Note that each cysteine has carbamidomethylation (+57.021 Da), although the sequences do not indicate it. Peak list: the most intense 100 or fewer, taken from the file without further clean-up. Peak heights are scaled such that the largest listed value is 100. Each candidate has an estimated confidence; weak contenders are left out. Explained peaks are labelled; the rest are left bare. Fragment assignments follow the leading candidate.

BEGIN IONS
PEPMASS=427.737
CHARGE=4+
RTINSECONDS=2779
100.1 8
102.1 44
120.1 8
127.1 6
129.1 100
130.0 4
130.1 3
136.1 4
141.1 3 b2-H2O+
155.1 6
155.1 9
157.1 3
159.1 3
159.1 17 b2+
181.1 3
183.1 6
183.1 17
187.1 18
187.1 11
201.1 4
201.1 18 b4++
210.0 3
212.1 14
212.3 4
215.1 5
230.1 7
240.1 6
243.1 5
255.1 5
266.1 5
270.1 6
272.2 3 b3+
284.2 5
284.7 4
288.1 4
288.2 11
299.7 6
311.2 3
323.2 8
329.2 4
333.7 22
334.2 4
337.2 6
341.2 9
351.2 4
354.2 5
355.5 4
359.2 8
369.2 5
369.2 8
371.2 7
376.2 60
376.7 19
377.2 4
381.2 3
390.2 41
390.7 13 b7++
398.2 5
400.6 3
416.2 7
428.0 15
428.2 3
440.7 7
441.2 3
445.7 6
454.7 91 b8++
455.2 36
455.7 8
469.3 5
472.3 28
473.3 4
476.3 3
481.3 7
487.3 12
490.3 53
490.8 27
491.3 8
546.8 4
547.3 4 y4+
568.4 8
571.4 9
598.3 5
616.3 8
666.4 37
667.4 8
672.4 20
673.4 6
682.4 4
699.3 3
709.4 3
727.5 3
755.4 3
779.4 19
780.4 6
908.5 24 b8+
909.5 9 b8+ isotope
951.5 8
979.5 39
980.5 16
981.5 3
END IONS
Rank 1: SAIT(fo)EHLKRPRDTR
ID confidence: very low, 20%
Close rivals: (fo)-SAITEHLKRPRDTR (very low, 5%); S(fo)AITEHLKRPRDTR (very low, 5%)
The fragments leave the site open.
Observed mass: 1706.919 Da

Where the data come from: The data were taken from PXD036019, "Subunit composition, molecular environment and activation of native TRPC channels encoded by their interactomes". The study's record names Mus musculus and Rattus norvegicus. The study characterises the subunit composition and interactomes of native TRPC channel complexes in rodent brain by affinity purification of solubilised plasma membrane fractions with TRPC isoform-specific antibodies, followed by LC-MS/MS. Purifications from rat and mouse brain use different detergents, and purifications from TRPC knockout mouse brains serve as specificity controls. Experimental condition: material: brain plasma membrane-enriched fraction; genotype: TRPC1 knockout; treatment: affinity purification with anti-TRPC1 antibodies (1A+1B); extract: solubilised in ComplexioLyte CL-91. The proteins were cleaved with trypsin. Low-resolution MS/MS; allow 0.5 m/z on fragment masses.